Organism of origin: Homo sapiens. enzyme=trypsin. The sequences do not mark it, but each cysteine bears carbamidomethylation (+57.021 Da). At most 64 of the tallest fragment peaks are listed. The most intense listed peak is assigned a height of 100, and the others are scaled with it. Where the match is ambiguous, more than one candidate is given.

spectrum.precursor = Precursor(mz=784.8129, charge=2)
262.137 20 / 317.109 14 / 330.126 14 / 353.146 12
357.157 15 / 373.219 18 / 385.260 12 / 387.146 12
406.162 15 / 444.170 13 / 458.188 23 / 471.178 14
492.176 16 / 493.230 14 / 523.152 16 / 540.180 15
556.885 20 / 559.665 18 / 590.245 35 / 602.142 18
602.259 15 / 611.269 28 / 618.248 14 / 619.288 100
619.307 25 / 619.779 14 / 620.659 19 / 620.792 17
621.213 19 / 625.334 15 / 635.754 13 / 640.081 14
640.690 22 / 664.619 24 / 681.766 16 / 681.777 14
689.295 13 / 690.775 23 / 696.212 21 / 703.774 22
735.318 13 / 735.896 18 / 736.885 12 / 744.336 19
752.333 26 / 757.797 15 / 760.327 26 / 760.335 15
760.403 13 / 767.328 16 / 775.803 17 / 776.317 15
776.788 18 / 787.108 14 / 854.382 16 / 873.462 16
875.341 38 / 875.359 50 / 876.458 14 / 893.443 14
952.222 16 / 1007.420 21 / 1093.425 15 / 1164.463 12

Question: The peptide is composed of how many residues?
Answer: Length: 14 residues.

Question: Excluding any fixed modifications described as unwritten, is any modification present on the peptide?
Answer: Yes, the peptide bears phosphorylation on Y11.

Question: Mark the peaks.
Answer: 262.137 (y2+), 387.146 (b4-H2O+), 458.188 (b5-H2O+), 618.248 (y4+), 681.766 (y12-H2O++), 689.295 (y5+), 690.775 (y12++), 760.327 (y6+), 775.803 (p-H2O++), 875.359 (y7+), 1093.425 (y9+), 1164.463 (y10+)

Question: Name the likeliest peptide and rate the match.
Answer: TSSEASMDAAY(+79.97)LDK [firm, 99%]

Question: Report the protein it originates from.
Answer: ORC ubiquitin ligase 1 (OBI1, Q5W0B1), residues 524 to 537.

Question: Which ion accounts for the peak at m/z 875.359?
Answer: At m/z 875.359 the ion is y7+, which denotes the last 7 residues (DAAYLDK), charge 1+.

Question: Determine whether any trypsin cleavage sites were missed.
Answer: No.

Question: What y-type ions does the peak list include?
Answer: y2, y4, y5, y6, y7, y9, y10 and y12.